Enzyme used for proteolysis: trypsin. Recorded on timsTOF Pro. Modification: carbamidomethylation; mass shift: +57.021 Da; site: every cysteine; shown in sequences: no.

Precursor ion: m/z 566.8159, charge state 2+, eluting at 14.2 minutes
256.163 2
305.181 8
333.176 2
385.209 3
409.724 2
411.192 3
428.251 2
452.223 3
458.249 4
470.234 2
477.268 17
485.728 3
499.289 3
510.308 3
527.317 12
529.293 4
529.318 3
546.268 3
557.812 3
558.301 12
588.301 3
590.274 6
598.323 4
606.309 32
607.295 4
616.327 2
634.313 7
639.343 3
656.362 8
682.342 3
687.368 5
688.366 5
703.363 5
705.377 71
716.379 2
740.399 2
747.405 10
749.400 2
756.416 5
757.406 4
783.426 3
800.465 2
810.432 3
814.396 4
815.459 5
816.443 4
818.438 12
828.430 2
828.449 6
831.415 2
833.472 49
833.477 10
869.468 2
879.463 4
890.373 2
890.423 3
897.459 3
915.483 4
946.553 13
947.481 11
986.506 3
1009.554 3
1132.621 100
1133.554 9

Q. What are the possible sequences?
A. DALKVETASAK, probability 0.99

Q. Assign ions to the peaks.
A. 305.181 y3; 477.268 y5; 606.309 y6; 705.377 y7; 833.472 y8; 946.553 y9; 428.251 b4; 527.317 b5; 656.362 b6; 757.406 b7; 828.449 b8; 915.483 b9; 458.249 b9++; 986.506 b10; 588.301 y6-H2O; 687.368 y7-H2O; 815.459 y8-H2O; 816.443 y8-NH3; 639.343 b6-NH3; 810.432 b8-H2O; 897.459 b9-H2O; 557.812 prec-H2O++; 558.301 prec-NH3++; 1132.621 prec

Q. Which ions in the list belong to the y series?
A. y3, y5, y6, y7, y8 and y9.

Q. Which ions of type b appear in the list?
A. b4, b5, b6, b7, b8, b9 and b10.

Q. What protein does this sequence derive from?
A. LIM zinc-binding domain-containing protein (JYZ213_LOCUS5765, A0A813TLE4, Adineta steineri), residues 1019 to 1029; it is shared, with other genes numbering 8.

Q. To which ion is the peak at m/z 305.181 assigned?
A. Peak m/z 305.181 -> y3: the last 3 residues (SAK), charge 1+.